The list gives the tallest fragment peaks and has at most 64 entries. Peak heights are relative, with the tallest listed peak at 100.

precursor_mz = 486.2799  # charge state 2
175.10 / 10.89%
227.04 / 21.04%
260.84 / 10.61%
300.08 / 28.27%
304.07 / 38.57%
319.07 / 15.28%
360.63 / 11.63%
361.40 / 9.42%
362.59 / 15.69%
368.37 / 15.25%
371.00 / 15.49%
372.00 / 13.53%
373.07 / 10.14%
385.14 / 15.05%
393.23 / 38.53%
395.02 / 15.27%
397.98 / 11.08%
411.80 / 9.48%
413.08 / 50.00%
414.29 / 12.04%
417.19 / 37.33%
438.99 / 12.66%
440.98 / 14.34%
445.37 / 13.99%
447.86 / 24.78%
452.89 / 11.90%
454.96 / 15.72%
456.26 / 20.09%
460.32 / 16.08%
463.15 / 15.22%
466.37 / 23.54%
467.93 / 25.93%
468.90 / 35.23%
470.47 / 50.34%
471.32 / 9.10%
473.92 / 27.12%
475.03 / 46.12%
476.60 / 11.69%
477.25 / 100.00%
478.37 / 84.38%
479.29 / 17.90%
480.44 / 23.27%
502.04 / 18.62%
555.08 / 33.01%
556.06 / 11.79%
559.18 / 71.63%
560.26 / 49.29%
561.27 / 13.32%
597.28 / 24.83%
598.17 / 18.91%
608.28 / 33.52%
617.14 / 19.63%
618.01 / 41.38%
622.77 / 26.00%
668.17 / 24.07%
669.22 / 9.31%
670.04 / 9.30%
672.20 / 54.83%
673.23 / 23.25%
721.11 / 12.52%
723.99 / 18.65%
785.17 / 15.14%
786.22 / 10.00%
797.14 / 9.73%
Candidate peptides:
#1 ADILAALER - 98%
Molecular formula: C42H74N12O14; Theoretical neutral mass: 970.5447 Da; Share of listed intensity explained: 37%; Cleavages seen: 6 of 8; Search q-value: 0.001; Precursor neutral mass: 970.545 Da
Peaks accounted for: 175.10 = y1 | 300.08 = b3 | 304.07 = y2 | 393.23 = y7^2 | 395.02 = b4-18 | 413.08 = b4 | 417.19 = y3 | 477.25 = precursor-18^2 | 555.08 = b6 | 556.06 = b6 isotope | 559.18 = y5 | 668.17 = b7 | 669.22 = b7 isotope | 672.20 = y6 | 673.23 = y6 isotope | 785.17 = y7 | 786.22 = y7 isotope

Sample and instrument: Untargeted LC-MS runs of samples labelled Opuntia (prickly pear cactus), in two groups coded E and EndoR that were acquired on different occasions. Proteins were cut into peptides with trypsin. Tandem mass spectra were obtained by CID. Expect fragment mass errors of up to 0.5 m/z.